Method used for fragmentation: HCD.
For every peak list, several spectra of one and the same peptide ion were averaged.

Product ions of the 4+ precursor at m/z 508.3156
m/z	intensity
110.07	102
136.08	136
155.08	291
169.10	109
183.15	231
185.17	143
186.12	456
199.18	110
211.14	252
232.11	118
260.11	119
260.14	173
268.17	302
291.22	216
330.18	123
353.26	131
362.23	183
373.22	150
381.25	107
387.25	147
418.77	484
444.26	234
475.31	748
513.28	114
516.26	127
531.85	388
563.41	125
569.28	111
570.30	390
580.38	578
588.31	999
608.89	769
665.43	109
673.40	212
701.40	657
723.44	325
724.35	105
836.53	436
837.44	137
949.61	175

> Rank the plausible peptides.
(+144.10)-DIASGLIGPLIIC(+57.02)K(+144.10)K(+144.10)
Confidence: very high

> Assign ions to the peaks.
291.22 [y1 +K(+144.10)]; 563.41 [y2 +K(+144.10)]; 723.44 [y3 +C(+57.02)]; 362.23 [y3^2]; 836.53 [y4 +I]; 418.77 [y4^2]; 949.61 [y5 +I]; 475.31 [y5^2]; 531.85 [y6^2 +L]; 580.38 [y7^2 +P]; 387.25 [y7^3]; 608.89 [y8^2 +G]; 665.43 [y9^2 +I]; 260.14 [b1 +(+144.10)-D]; 373.22 [b2 +I]; 444.26 [b3 +A]; 588.31 [b5 +SG]; 701.40 [b6 +L]; 513.28 [b4-18]; 570.30 [b5-18]; 673.40 [a6]; 155.08 [int. GP]; 183.15 [int. PL-28]; 211.14 [int. PL]; 268.17 [int. IGP]; 381.25 [int. LIGP]